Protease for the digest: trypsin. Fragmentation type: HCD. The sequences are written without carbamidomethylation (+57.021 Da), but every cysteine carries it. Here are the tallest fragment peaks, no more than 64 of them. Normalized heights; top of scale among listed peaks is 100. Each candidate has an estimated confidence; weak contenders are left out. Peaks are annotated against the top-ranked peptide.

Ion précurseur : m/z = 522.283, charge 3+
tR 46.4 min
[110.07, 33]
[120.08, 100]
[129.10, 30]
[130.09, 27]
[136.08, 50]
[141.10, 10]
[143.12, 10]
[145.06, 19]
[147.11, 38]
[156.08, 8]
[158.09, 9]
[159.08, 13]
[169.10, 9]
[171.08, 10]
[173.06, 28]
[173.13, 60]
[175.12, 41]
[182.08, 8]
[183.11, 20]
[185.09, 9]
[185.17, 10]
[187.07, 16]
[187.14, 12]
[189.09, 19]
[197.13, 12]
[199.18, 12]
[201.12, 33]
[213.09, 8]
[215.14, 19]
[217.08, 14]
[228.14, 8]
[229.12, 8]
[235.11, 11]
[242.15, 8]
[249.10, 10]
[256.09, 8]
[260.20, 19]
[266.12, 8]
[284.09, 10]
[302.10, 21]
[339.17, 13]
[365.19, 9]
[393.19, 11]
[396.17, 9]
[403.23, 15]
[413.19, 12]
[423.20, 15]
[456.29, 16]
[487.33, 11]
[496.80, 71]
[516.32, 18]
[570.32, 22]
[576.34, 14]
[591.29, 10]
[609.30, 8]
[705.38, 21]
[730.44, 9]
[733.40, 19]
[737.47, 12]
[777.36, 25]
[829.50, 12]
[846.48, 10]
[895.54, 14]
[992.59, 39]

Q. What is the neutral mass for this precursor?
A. Taking the proton mass 1.00728 off the m/z and then multiplying by 3 gives 1563.827 Da.

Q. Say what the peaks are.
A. 147.11 [y1], 260.20 [y2], 187.14 [y3^2], 487.33 [y4], 737.47 [y6], 895.54 [y8], 992.59 [y9], 496.80 [y9^2], 173.06 [b2], 302.10 [b3], 129.10 [y1-H2O], 130.09 [y1-NH3], 284.09 [b3-H2O], 145.06 [a2], 365.19 [int HIN], 393.19 [int PSAH], 110.07 [imm(H)]

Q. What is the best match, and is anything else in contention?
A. N(+0.98)GEASIPSAHINLLK (98%)